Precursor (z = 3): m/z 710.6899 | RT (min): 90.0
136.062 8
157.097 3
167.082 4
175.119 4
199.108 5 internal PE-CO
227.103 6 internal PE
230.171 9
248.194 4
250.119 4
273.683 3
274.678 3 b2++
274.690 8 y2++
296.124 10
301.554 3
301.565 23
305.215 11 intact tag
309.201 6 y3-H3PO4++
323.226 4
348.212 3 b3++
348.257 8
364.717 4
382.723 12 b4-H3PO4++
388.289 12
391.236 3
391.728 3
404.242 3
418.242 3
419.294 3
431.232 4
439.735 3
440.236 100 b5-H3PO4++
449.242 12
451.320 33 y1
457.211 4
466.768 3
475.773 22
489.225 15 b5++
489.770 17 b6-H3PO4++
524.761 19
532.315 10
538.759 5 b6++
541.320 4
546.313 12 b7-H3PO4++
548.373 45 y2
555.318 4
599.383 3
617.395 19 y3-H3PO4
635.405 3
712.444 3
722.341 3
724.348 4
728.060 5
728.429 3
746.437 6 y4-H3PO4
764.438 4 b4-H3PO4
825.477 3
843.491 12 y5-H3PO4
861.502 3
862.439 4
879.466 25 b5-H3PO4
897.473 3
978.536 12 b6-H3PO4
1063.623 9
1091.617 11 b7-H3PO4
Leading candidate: [TMTpro]-RSFS[Phospho]DVLPES[Phospho]PK[TMTpro], probability 0.98
PTMs: a TMTpro tag on the N-terminus, phosphorylation on S4, phosphorylation on S10 and a TMTpro tag on K12; Formula: C76[13C]14H148N18[15N]4O32P2; Calculated monoisotopic mass: 2129.0456 Da; Error: +1.0 ppm; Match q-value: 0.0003; Neutral mass: 2129.048 Da; Stretches of unproven order: R1-S2, S4-D5, L7-S10

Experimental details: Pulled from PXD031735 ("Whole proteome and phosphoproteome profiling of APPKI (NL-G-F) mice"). Sample organism: Mus musculus. Recorded for this sample: material: brain. Digestion of the proteins employed trypsin. MS/MS on Q Exactive HF, fragmentation by HCD.